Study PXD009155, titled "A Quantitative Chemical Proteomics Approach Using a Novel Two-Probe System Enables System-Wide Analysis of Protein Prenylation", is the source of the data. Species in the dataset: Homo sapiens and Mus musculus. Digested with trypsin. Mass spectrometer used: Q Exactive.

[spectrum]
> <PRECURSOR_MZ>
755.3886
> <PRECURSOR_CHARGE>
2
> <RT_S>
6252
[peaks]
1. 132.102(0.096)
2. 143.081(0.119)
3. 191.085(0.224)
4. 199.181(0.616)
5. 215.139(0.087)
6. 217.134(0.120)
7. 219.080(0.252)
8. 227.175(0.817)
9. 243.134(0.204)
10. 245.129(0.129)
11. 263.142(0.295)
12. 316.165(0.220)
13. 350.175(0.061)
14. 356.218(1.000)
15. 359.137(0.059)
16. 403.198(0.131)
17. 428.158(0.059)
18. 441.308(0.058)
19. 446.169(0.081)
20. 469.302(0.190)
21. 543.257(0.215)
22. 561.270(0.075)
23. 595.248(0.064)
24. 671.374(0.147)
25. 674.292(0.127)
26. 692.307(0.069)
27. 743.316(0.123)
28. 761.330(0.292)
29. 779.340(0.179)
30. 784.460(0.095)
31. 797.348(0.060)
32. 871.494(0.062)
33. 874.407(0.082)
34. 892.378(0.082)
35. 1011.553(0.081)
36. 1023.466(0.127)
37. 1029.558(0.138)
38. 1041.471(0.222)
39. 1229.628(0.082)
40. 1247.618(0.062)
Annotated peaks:
132.102  y1 +L
263.142  y2 +M
350.175  y3 +S
797.348  y8
1041.471  y10 +PF
227.175  b2 +IL
356.218  b3 +E
469.302  b4 +L
784.460  b7 +PFA
871.494  b8 +S
1029.558  b10 +GT
779.340  y8-H2O
1023.466  y10-H2O
1011.553  b10-H2O
1229.628  b12-H2O
199.181  a2
441.308  a4
191.085  internal MS-CO
215.139  internal LE-CO
217.134  internal PF-CO
219.080  internal MS
243.134  internal LE
245.129  internal PF
316.165  internal PFA
403.198  internal PFAS
561.270  internal PFASGT
Leading candidate: ILELPFASGTMSML
Posterior probability: 99%
Other contenders: none found
Mods: none
Monoisotopic mass: 1508.7619 Da
Precursor error: +0.5 ppm
Cleavages seen: 10 of 13
Protein: Ovalbumin (SERPINB14, P01012)
Protein positions: 230-243
Species: Gallus gallus
Observed mass: 1508.763 Da
Peptide ends: one end was not made by the enzyme
Order not shown by the fragments: P5-F6, G9-T10